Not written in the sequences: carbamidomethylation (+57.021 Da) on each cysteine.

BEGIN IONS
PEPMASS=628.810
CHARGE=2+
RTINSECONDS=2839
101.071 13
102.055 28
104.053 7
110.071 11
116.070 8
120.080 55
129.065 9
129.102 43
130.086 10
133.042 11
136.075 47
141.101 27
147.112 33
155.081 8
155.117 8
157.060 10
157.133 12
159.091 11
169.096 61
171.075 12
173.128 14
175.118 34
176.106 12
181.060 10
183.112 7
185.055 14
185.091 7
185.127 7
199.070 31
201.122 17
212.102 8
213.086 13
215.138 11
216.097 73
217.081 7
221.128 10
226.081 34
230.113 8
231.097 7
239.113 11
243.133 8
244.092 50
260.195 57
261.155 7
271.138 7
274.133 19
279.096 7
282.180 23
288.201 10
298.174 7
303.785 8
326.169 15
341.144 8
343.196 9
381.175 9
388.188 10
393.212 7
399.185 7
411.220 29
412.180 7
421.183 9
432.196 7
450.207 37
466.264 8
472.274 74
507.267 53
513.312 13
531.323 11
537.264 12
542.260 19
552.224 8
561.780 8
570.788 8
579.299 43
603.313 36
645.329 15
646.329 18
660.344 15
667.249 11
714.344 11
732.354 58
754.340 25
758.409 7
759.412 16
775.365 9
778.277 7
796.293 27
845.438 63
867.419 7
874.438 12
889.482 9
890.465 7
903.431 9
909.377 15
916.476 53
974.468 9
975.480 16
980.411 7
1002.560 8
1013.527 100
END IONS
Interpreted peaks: 102.055 Imm-E, 104.053 Imm-M, 129.102 y1-H2O, 130.086 y1-NH3, 147.112 y1, 216.097 a2, 226.081 b2-H2O, 244.092 b2, 260.195 y2, 282.180 internal PAI, 326.169 internal PDL, 341.144 b3, 411.220 internal EPAI, 412.180 b4, 472.274 y4, 507.267 y9^2+, 542.260 internal PAIEM, 603.313 y5, 714.344 y6-H2O, 732.354 y6, 845.438 y7, 916.476 y8, 1013.527 y9
What it could be:
  NEPAIEMPDLK, probability 0.99
Mods: none; Formula: C54H89N13O19S; Monoisotopic mass: 1255.6118 Da; Source protein: Ras GTPase-activating protein-binding protein 1-like (LOC116297612, A0A6P8I1S4); Residues: 239-249; Measured neutral mass: 1255.605 Da

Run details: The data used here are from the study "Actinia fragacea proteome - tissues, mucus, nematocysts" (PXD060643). Sample: Actinia fragacea. Sample conditions: extract: SDT buffer protein extract, trypsin digest. The protein sample was treated with trypsin for digestion. Acquisition: HCD on Q Exactive HF.